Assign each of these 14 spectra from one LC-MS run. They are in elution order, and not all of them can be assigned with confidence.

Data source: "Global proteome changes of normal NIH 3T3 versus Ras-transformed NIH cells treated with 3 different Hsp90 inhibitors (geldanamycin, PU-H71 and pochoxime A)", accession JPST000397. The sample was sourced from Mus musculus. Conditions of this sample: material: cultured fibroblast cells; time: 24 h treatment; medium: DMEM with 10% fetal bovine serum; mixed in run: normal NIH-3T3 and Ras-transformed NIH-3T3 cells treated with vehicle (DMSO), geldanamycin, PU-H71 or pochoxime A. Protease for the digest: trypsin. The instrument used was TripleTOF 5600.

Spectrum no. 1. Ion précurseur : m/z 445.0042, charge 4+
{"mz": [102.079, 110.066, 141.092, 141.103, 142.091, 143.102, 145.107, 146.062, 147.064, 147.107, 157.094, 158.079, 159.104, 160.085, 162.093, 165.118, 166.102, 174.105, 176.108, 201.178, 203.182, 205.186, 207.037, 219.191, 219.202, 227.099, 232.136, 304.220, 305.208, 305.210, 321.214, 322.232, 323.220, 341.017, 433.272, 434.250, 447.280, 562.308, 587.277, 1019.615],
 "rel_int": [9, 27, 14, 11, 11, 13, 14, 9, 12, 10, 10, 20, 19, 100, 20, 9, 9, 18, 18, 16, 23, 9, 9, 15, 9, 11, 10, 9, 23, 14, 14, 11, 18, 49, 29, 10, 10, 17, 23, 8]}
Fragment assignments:
m/z 232.136: y2+ +GR
m/z 587.277: y5+ +PEE
m/z 433.272: b1+ +(itraq8)-Q
m/z 562.308: b2+ +E
m/z 305.210: tag ion
Best candidate: (itraq8)-QEPVK(itraq8)PEEGR [good, 90%]

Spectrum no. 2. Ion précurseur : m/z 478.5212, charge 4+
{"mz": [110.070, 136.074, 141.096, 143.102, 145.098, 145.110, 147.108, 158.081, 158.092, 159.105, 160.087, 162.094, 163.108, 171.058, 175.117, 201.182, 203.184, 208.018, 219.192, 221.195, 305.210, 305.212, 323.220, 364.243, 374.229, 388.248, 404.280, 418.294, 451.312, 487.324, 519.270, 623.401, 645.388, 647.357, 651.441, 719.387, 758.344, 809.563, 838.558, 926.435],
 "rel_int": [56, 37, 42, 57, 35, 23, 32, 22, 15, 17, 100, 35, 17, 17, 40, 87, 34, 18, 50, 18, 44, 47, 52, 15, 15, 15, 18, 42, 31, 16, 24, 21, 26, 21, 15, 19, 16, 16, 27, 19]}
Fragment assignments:
m/z 175.117: y1+ +R
m/z 758.344: y5+
m/z 926.435: y7+ +PA
m/z 838.558: b2+ +(itraq8)-TK(itraq8)
m/z 158.092: y1-NH3+
m/z 136.074: immonium Y
m/z 305.212: tag ion
Best candidate: (itraq8)-TK(itraq8)FPAEQYYR [good, 90%]

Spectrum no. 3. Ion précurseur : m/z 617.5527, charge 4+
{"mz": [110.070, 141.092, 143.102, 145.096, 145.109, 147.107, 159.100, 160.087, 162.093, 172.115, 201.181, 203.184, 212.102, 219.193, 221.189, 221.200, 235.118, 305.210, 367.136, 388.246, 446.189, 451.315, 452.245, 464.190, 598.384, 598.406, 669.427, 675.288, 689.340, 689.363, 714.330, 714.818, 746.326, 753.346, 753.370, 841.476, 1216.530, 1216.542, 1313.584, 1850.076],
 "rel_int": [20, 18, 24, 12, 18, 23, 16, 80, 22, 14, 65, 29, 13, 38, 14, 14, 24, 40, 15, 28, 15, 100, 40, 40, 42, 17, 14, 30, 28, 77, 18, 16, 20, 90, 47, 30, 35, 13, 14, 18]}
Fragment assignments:
m/z 451.315: y1+ +K(itraq8)
m/z 598.384: y2+ +F
m/z 669.427: y3+ +A
m/z 841.476: y5+ +GD
m/z 452.245: b1+ +(itraq8)-M(ox)
m/z 753.346: b3+ +WD
m/z 1216.530: b7+
m/z 1313.584: b8+ +P
m/z 367.136: int. HND
m/z 464.190: int. DPHN
m/z 110.070: immonium H
m/z 305.210: tag ion
Best candidate: (itraq8)-M(ox)WDPHNDPNAQGDAFK(itraq8) [firm, 99%]

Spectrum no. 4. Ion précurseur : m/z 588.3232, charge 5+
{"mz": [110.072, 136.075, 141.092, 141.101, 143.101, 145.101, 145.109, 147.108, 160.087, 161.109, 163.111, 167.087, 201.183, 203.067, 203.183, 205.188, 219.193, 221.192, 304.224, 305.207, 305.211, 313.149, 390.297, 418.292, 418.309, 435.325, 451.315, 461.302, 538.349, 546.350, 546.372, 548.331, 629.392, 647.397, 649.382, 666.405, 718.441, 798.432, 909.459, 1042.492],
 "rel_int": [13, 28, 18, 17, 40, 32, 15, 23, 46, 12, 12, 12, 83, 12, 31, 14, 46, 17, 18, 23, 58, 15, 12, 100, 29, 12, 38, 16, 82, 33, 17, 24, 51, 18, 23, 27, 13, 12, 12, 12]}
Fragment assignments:
m/z 451.315: y1+ +K(itraq8)
m/z 538.349: y2+ +S
m/z 666.405: y3+ +Q
m/z 418.292: b1+ +(itraq8)-L
m/z 546.350: b2+ +Q
m/z 647.397: b3+ +T
m/z 718.441: b4+ +A
m/z 649.382: y3-NH3+
m/z 629.392: b3-H2O+
m/z 390.297: a1+
m/z 313.149: int. PTN
m/z 136.075: immonium Y
m/z 305.211: tag ion
Best candidate: (itraq8)-LQTASDESYK(itraq8)DPTNIQSK(itraq8) [good, 90%]

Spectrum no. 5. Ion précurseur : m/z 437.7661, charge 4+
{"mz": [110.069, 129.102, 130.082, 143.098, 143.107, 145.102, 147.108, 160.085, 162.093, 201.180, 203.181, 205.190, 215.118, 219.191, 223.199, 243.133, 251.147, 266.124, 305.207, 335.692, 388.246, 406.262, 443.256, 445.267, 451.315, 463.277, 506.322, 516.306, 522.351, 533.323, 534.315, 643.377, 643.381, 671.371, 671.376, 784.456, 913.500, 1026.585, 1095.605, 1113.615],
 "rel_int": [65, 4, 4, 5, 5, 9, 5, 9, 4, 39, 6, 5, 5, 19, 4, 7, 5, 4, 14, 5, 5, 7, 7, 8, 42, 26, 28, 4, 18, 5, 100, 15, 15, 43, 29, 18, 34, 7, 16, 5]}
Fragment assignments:
m/z 451.315: y1+ +K(itraq8)
m/z 522.351: y2+ +A
m/z 643.381: y9++
m/z 406.262: b1+ +(itraq8)-T
m/z 463.277: b2+ +G
m/z 534.315: b3+ +A
m/z 671.376: b4+ +H
m/z 784.456: b5+ +L
m/z 913.500: b6+ +E
m/z 1026.585: b7+ +L
m/z 1113.615: b8+ +S
m/z 445.267: b2-H2O+
m/z 516.306: b3-H2O+
m/z 1095.605: b8-H2O+
m/z 506.322: a3+
m/z 643.377: a4+
m/z 243.133: int. LE
m/z 251.147: int. HL
m/z 266.124: int. GAH
m/z 110.069: immonium H
Best candidate: (itraq8)-TGAHLELSLAK(itraq8) [firm, 99%]

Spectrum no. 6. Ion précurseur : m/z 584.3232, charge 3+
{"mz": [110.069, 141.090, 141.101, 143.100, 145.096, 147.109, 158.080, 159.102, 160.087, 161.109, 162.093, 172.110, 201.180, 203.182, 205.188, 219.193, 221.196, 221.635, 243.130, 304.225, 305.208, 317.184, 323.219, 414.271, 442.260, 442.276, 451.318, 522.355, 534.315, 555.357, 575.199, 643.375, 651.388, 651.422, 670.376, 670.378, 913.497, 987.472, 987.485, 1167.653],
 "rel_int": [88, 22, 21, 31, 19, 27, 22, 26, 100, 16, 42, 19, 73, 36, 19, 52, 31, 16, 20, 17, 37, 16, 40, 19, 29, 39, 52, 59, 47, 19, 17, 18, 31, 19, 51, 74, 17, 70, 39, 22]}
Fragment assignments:
m/z 451.318: y1+ +K(itraq8)
m/z 522.355: y2+ +A
m/z 651.388: y3+ +E
m/z 442.276: b1+ +(itraq8)-H
m/z 221.635: b1++
m/z 555.357: b2+ +L
m/z 670.378: b3+ +D
m/z 987.485: b6+ +MAD
m/z 414.271: a1+
m/z 110.069: immonium H
Best candidate: (itraq8)-HLDMADLEAK(itraq8) [firm, 99%]

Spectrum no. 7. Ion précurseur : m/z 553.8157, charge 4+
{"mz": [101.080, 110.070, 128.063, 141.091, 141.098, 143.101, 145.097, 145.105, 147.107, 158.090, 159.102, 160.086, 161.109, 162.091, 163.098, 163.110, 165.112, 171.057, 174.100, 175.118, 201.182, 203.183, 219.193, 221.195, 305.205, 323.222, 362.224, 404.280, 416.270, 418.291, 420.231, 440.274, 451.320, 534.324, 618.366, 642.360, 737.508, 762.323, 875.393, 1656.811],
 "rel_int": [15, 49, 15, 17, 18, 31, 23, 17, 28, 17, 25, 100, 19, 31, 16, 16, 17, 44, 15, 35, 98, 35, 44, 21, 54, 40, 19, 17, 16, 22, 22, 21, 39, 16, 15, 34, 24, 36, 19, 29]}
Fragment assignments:
m/z 175.118: y1+ +R
m/z 416.270: y3+ +LQ
m/z 642.360: y5+ +PE
m/z 158.090: y1-NH3+
m/z 534.324: b5-H2O++
Best candidate: (itraq8)-GK(itraq8)GFSVVADTPELQR [tentative, 60%]

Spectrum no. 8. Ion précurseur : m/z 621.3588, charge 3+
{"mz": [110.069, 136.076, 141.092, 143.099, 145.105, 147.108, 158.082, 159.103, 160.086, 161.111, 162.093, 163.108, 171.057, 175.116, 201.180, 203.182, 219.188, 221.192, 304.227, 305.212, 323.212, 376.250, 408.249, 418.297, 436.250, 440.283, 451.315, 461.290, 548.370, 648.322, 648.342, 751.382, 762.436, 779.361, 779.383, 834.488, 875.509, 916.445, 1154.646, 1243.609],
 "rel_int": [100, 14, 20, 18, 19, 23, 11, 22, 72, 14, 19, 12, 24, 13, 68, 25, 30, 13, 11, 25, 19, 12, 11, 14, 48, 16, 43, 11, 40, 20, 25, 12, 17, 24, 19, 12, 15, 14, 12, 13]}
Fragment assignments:
m/z 451.315: y1+ +K(itraq8)
m/z 418.297: b1+ +(itraq8)-L
m/z 762.436: b5+
m/z 875.509: b6+ +L
m/z 1154.646: b9+ +HAA
m/z 110.069: immonium H
m/z 305.212: tag ion
Best candidate: (itraq8)-LGDTALHAAAWK(itraq8) [good, 90%]

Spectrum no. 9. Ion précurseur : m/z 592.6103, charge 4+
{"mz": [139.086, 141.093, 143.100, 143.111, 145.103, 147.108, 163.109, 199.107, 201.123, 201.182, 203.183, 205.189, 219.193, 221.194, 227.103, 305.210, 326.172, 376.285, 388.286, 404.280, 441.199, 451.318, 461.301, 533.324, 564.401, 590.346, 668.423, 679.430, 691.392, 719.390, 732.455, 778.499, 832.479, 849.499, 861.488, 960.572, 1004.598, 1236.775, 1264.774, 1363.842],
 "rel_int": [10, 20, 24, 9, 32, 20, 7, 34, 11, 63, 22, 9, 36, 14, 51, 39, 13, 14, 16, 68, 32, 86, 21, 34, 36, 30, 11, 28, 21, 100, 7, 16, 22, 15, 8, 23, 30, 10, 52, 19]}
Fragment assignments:
m/z 451.318: y1+ +K(itraq8)
m/z 564.401: y2+ +I
m/z 679.430: y3+ +D
m/z 778.499: y4+ +V
m/z 1004.598: y6+ +PE
m/z 404.280: b1+ +(itraq8)-V
m/z 533.324: b2+ +E
m/z 590.346: b3+ +G
m/z 719.390: b4+ +E
m/z 832.479: b5+ +I
m/z 1264.774: b6+ +K(itraq8)
m/z 1363.842: b7+ +V
m/z 376.285: a1+
m/z 691.392: a4+
m/z 1236.775: a6+
m/z 199.107: int. PE-CO
m/z 227.103: int. PE
m/z 326.172: int. VPE
m/z 441.199: int. PEVD
m/z 732.455: int. GEIK(itraq8)
m/z 305.210: tag ion
Best candidate: (itraq8)-VEGEIK(itraq8)VPEVDIK(itraq8) [firm, 99%]

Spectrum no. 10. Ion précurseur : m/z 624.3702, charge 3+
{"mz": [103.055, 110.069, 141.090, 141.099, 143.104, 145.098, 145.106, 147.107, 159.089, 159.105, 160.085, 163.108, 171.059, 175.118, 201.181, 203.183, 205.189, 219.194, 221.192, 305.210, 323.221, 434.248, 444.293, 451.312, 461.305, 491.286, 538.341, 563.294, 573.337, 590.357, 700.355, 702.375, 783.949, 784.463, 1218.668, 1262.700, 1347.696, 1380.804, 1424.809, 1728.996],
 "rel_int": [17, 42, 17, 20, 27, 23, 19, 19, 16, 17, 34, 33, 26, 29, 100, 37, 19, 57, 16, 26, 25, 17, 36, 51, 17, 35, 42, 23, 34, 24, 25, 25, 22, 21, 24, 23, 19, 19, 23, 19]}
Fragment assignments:
m/z 175.118: y1+ +R
m/z 444.293: y4+ +GVL
m/z 573.337: y5+ +E
m/z 702.375: y6+ +E
m/z 1380.804: y9+ +VFK(itraq8)
m/z 491.286: b1+ +(itraq8)-W
m/z 590.357: b2+ +V
m/z 783.949: b8-NH3++
m/z 159.089: immonium W
m/z 305.210: tag ion
Best candidate: (itraq8)-WVFK(itraq8)EEGVLR [firm, 99%]

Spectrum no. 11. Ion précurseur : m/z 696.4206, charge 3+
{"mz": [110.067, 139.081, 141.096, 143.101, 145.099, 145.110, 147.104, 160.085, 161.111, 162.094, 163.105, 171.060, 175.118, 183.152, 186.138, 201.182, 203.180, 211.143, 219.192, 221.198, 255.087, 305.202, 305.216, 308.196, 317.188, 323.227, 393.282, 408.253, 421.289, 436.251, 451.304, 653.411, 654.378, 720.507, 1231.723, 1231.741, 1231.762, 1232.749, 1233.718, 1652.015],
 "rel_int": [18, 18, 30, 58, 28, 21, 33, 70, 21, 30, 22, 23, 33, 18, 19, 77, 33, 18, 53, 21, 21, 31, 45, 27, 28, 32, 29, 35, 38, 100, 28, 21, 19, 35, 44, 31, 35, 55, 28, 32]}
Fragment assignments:
m/z 175.118: y1+ +R
m/z 720.507: y3+ +K(itraq8)I
m/z 1231.723: y8+
m/z 1652.015: y12+
m/z 436.251: b1+ +(itraq8)-M
m/z 408.253: a1+
m/z 308.196: int. PPL
Best candidate: (itraq8)-MPPLIPAEVDK(itraq8)IR [good, 90%]

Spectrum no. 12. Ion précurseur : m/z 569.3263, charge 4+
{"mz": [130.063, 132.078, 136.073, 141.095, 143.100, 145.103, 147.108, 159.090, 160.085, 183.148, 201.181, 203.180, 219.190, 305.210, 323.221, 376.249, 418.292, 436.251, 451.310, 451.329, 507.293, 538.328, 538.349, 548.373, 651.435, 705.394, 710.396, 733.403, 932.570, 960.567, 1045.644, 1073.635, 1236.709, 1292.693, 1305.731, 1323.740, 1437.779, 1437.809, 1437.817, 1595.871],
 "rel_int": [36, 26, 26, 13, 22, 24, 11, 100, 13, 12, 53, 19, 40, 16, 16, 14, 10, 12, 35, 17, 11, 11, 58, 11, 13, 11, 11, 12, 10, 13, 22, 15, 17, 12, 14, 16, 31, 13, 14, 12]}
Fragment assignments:
m/z 451.310: y1+ +K(itraq8)
m/z 538.349: y2+ +S
m/z 651.435: y3+ +L
m/z 376.249: b1+ +(itraq8)-A
m/z 507.293: b2+ +M
m/z 960.567: b6+
m/z 1073.635: b7+ +L
m/z 1236.709: b8+ +Y
m/z 1323.740: b9+ +S
m/z 1437.779: b10+ +N
m/z 733.403: b4-NH3+
m/z 1305.731: b9-H2O+
m/z 710.396: b10-H2O++
m/z 932.570: a6+
m/z 1045.644: a7+
m/z 136.073: immonium Y
m/z 159.090: immonium W
Best candidate: (itraq8)-AMSRPILYSNWLSK(itraq8) [firm, 99%]

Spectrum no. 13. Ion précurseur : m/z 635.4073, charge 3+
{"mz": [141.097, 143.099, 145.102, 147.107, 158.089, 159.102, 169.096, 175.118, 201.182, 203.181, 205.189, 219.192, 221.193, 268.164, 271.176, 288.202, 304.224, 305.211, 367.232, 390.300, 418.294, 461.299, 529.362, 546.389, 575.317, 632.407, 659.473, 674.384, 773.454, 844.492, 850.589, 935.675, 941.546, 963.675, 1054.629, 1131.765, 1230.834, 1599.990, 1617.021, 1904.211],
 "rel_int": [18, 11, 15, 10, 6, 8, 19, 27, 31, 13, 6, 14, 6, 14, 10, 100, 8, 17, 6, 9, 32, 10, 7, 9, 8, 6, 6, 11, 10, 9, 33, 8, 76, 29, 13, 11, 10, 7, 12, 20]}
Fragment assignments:
m/z 175.118: y1+ +R
m/z 288.202: y2+ +L
m/z 575.317: y5+ +TAD
m/z 674.384: y6+ +V
m/z 773.454: y7+ +V
m/z 844.492: y8+ +A
m/z 941.546: y9+ +P
m/z 1054.629: y10+ +L
m/z 418.294: b1+ +(itraq8)-L
m/z 850.589: b2+ +K(itraq8)
m/z 963.675: b3+ +L
m/z 1131.765: b5+ +PA
m/z 1230.834: b6+ +V
m/z 1617.021: b10+
m/z 271.176: y2-NH3+
m/z 1599.990: b10-NH3+
m/z 390.300: a1+
m/z 935.675: a3+
m/z 1904.211: precursor+
m/z 169.096: int. PA
m/z 268.164: int. PAV
m/z 367.232: int. PAVV
m/z 546.389: int. K(itraq8)L
m/z 305.211: tag ion
Best candidate: (itraq8)-LK(itraq8)LPAVVTADLR [firm, 99%]

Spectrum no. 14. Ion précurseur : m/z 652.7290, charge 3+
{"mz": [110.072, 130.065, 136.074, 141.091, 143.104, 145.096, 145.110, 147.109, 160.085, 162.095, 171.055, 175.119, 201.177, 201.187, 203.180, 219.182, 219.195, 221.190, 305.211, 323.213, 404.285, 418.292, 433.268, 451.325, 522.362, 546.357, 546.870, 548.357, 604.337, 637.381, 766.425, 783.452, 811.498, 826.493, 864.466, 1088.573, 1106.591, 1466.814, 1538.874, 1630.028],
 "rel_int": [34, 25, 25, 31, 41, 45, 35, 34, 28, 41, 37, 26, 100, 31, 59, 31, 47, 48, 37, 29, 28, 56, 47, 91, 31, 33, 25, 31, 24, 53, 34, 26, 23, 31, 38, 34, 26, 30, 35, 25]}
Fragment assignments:
m/z 175.119: y1+ +R
m/z 864.466: y7+
m/z 1106.591: y9+ +EL
m/z 1538.874: y10+ +K(itraq8)
m/z 418.292: b1+ +(itraq8)-L
m/z 546.870: b4++ +K(itraq8)EL
m/z 1088.573: y9-H2O+
m/z 305.211: tag ion
Best candidate: (itraq8)-LK(itraq8)ELIFQETAR [fair, 70%]; (itraq8)-QRK(itraq8)AFLNAIMR [speculative, 5%]
More than one sequence is compatible with the scan.